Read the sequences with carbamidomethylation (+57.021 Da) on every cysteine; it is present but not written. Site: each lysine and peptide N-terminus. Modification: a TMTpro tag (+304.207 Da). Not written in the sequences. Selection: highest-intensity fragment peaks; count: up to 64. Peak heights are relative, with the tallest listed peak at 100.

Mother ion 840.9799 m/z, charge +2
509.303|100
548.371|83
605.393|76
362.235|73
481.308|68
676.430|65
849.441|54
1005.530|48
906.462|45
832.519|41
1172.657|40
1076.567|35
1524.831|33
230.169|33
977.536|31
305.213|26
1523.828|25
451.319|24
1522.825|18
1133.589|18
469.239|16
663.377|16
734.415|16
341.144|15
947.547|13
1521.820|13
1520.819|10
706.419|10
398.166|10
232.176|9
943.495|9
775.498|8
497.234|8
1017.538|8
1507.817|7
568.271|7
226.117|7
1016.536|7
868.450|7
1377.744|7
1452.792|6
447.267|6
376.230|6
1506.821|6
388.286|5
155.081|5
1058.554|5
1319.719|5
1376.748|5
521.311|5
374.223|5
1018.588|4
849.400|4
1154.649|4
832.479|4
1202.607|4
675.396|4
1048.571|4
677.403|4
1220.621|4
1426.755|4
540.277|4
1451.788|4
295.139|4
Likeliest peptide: GFPGADGVAGPK, 0.99
Modified residues: only the fixed ones | Precursor error: -2.4 ppm | Intensity explained: 77% | Protein match: Collagen alpha-1(I) chain (COL1A1, P02452) | Measured neutral mass: 1679.945 Da
Labelled peaks:
451.32 → y1
548.37 → y2
605.39 → y3
676.43 → y4
775.50 → y5
832.52 → y6
947.55 → y7
1018.59 → y8
1172.66 → y10
1319.72 → y11
362.24 → b1
509.30 → b2
663.38 → b4
734.42 → b5
849.44 → b6
906.46 → b7
1005.53 → b8
1076.57 → b9
1133.59 → b10
1154.65 → y10-H2O
1058.55 → b9-H2O
481.31 → a2
706.42 → a5
977.54 → a8
1048.57 → a9
155.08 → internal-PG
226.12 → internal-PGA
341.14 → internal-PGAD
398.17 → internal-PGADG
497.23 → internal-PGADGV
305.21 → whole tag

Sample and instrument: This sample is of Homo sapiens origin. Recorded for this sample: strain: IMR-90; material: lung fibroblast culture supernatant (secretome); method: TMT multiplexed, Orbitrap Fusion Lumos; extract: tryptic peptides. Peptides were generated by digestion with trypsin.